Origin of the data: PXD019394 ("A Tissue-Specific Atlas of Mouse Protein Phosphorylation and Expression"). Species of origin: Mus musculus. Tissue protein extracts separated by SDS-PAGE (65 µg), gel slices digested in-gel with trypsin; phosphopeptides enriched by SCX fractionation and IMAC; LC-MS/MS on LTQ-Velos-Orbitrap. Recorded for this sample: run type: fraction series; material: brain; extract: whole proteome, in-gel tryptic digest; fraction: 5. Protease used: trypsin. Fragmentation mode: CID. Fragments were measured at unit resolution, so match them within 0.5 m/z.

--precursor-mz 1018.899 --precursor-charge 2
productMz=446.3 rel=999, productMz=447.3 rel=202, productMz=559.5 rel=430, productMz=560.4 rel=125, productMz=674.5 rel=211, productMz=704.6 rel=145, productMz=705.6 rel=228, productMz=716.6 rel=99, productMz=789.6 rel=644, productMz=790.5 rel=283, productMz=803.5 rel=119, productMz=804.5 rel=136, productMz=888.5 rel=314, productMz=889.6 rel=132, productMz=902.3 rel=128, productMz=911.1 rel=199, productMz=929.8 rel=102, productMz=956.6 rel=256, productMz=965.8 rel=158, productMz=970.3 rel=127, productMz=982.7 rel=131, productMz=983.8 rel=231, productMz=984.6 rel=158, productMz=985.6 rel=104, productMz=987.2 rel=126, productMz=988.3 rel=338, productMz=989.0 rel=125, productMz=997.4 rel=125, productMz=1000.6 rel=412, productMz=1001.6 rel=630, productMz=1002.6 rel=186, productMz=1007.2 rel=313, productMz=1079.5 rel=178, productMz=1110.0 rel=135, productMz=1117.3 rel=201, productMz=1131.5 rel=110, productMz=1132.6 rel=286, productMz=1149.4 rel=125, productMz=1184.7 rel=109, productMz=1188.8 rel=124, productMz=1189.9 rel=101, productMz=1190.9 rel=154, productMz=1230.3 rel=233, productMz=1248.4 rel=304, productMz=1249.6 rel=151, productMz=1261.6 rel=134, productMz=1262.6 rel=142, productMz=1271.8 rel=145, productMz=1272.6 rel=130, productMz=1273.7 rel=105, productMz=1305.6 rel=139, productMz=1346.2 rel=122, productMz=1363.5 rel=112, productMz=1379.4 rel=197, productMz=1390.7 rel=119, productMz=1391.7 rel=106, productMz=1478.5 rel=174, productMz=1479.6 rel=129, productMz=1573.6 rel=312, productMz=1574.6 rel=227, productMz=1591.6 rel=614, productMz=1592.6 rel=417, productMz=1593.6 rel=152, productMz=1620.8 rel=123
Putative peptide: SEAEDDEEDEVDDLPSSR
Confidence: highly likely, 90%
Competing matches: none in contention
Modified residues: none
Intensity explained: 53%
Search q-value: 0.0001
Protein match: Kinase suppressor of Ras 1 (Ksr1, Q61097)
Position in protein: 518-535
Organism: Mus musculus
Measured neutral mass: 2035.783 Da
Order taken from the database: S1-E2, A3-E4, D9-E10, P15-R18
Marked peaks: y4 446.3; y4 iso1 447.3; y5 559.5; y5 iso1 560.4; y6 674.5; y7 789.6; y7 iso1 790.5; y8 888.5; y8 iso1 889.6; y16++ 911.1; y9-NH3 1000.6; b10-H2O 1131.5; y10 1132.6; b10 1149.4; b11 1248.4; y11 1261.6; b12 1363.5; y12 1390.7; y12 iso1 1391.7; b13 1478.5; b13 iso1 1479.6; b14-H2O 1573.6; b14-H2O iso1 1574.6; b14 1591.6; b14 iso1 1592.6; y14 1620.8